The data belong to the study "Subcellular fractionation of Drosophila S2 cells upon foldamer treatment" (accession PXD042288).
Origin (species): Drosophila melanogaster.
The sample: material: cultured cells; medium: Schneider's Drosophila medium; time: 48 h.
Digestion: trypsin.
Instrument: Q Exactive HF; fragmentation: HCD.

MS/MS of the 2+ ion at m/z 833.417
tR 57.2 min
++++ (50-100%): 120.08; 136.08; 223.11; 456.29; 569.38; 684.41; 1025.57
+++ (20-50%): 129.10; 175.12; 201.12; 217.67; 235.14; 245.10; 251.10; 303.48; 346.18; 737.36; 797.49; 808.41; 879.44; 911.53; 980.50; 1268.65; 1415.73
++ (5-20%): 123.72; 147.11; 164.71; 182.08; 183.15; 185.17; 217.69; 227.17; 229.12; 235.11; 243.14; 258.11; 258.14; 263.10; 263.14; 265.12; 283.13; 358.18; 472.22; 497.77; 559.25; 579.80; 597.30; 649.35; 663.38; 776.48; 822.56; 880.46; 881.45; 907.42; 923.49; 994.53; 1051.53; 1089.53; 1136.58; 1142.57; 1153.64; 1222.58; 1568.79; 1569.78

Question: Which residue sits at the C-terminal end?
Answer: Arginine, written R.

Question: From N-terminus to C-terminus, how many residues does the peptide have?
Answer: Peptide length = 14 residues.

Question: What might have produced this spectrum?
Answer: SYFDQNNIDLPALR
Chance of being right: 99%

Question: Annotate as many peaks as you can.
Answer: 120.08 immonium F, 136.08 immonium Y, 175.12 y1, 201.12 int. ID-CO, 223.11 a2, 229.12 int. ID, 235.11 int. FD-CO, 251.10 b2, 263.10 int. FD, 456.29 y4, 569.38 y5, 684.41 y6, 797.49 y7, 911.53 y8, 1025.57 y9, 1153.64 y10, 1268.65 y11, 1415.73 y12

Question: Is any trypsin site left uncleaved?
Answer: It has none.

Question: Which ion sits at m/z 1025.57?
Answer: Peak at m/z 1025.57, assigned y9: the last 9 residues (NNIDLPALR), charge 1+.

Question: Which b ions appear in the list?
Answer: b2.